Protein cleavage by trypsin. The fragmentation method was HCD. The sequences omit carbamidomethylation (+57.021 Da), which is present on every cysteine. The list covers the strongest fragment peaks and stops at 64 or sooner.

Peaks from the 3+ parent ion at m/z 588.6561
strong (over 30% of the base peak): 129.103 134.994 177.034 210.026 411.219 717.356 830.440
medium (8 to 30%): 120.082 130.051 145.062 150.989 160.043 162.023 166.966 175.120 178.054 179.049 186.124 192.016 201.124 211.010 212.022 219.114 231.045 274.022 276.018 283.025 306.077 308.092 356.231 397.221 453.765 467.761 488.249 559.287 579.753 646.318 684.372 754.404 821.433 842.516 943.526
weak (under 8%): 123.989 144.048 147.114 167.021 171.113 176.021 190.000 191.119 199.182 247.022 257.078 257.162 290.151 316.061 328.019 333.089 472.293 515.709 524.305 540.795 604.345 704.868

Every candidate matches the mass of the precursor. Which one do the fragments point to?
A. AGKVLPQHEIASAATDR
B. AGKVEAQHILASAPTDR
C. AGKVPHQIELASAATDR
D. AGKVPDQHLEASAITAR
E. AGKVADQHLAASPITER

B

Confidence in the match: high, 99%
Peak assignments:
- b3-H2O++, 120.082
- y1+, 175.120
- b3+, 257.162
- y2+, 290.151
- b4+, 356.231
- b8++, 411.219
- b9++, 467.761
- y4+, 488.249
- b10++, 524.305
- y10++, 540.795
- y5+, 559.287
- y6+, 646.318
- b7+, 684.372
- y13++, 704.868
- y7+, 717.356
- y14++, 754.404
- b8+, 821.433
- y8+, 830.440
- y9+, 943.526